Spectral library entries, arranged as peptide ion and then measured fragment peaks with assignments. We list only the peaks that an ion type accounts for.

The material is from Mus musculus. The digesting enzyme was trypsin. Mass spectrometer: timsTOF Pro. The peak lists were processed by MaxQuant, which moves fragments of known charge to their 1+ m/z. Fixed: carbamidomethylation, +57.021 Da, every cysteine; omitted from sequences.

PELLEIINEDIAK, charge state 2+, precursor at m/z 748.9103
- 227.100,37 = b2
- 340.185,78 = b3
- 446.266,11 = y4
- 582.306,82 = b5
- 689.341,32 = y6
- 695.397,34 = b6
- 802.430,100 = y7
- 1026.554,15 = y9-H2O
- 1044.566,64 = y9
- 1157.648,40 = y10
- 1166.601,15 = b10
- 1270.722,19 = y11
ID confidence: 0.99

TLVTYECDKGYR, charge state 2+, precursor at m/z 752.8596
- 399.684,23 = y6++
- 523.294,59 = y4
- 596.253,81 = y9++
- 645.805,23 = y10++
- 798.353,26 = y6
- 927.393,64 = y7
- 1090.458,22 = y8
- 1191.510,100 = y9
ID confidence: 0.99

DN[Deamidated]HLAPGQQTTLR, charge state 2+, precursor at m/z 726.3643
- 340.124,5 = a3
- 368.116,6 = b3
- 453.211,8 = a4
- 463.188,7 = b4-H2O
- 464.172,4 = b4-NH3
- 481.206,15 = b4
- 534.227,6 = b5-H2O
- 552.238,35 = b5
- 803.428,5 = y7
- 900.488,91 = y8
- 971.523,50 = y9
- 1084.614,16 = y10
- 1221.674,12 = y11
- 1336.705,3 = y12
- 1451.727,100 = parent
ID confidence: 0.98

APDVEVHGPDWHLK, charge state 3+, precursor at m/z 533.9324
- 397.258,25 = y3
- 441.197,57 = internal PDVE
- 540.267,25 = internal PDVEV
- 583.333,40 = y4
- 698.360,20 = y5
- 795.416,63 = y6
- 852.437,100 = y7
- 989.496,49 = y8
- 1431.697,99 = y12
ID confidence: 0.99